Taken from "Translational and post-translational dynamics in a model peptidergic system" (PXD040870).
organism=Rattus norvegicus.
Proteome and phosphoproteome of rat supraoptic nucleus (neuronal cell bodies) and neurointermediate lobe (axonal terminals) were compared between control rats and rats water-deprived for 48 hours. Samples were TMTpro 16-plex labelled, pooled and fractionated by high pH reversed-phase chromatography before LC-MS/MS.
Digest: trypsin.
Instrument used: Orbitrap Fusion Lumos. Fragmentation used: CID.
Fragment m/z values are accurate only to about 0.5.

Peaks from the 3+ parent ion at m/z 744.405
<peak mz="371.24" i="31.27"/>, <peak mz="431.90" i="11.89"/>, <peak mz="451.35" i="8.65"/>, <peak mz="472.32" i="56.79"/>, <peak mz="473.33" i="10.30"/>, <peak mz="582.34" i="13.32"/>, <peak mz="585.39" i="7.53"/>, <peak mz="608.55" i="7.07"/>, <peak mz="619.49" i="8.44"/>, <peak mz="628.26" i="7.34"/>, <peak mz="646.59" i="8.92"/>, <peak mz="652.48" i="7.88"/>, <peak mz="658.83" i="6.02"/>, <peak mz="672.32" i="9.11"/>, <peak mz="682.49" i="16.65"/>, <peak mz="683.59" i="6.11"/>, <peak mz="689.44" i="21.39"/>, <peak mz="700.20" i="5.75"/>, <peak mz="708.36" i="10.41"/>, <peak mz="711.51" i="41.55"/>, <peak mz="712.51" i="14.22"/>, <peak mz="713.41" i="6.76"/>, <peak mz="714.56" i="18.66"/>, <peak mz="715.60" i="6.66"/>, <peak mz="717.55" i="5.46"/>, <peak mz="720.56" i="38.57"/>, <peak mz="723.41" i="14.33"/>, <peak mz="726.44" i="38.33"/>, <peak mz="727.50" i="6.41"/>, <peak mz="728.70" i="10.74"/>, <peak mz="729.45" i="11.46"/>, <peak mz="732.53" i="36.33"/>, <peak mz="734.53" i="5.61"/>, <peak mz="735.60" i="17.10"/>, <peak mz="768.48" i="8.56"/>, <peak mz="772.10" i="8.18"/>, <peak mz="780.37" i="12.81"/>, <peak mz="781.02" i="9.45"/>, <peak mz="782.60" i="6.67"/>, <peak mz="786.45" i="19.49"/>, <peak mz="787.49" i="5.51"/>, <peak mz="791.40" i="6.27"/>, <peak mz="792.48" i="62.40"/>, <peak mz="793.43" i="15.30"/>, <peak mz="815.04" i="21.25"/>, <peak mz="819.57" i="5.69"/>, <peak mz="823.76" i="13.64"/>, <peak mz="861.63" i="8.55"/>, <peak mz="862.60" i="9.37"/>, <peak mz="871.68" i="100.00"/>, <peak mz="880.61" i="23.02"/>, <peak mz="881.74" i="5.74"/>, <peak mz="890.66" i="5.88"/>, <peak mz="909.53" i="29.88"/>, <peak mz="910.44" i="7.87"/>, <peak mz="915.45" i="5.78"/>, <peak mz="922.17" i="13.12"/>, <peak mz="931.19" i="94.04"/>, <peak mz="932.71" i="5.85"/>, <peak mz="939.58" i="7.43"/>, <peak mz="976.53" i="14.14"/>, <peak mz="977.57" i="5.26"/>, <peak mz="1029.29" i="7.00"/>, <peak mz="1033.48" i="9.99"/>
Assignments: y3+ +PVR 371.24 | y4+ +T 472.32 | y5+ +L 585.39 | y7+ +GS 729.45 | y8+ +G 786.45 | y9+ +E 915.45 | y13++ 628.26 | y15++ +PS 720.56 | b2+ +[TMTpro]-NY 582.34 | b4+ +PL 792.48 | b6+ +PS 976.53 | b9++ +PAA 608.55 | b10++ +T 658.83 | b11++ +E 723.41 | b13++ +GG 780.37 | b15++ +SL 880.61 | b16++ +T 931.19 | b18++ +PV 1029.29 | y13-H2O++ 619.49 | b11-H2O++ 714.56 | b14-H2O++ 815.04 | b15-H2O++ 871.68 | b16-H2O++ 922.17 | y6+ or y14++ 672.32 | y15-H2O++ or y7-H2O+ 711.51 | y4+ isotope 473.33 | y8+ isotope 787.49 | b4+ isotope 793.43 | b6+ isotope 977.57
Leading candidate: [TMTpro]-NYPLPSPAATEGGSLTPVR
Certainty: 0.99
Runners-up: none
Modifications: a TMTpro tag on the N-terminus | Monoisotopic mass: 2230.1918 Da | Bonds covered: 12 of 18 | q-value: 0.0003 | Protein's organism: Rattus norvegicus | Order not shown by the fragments: N1-Y2, P3-L4, P5-S6, P7-A9, P17-V18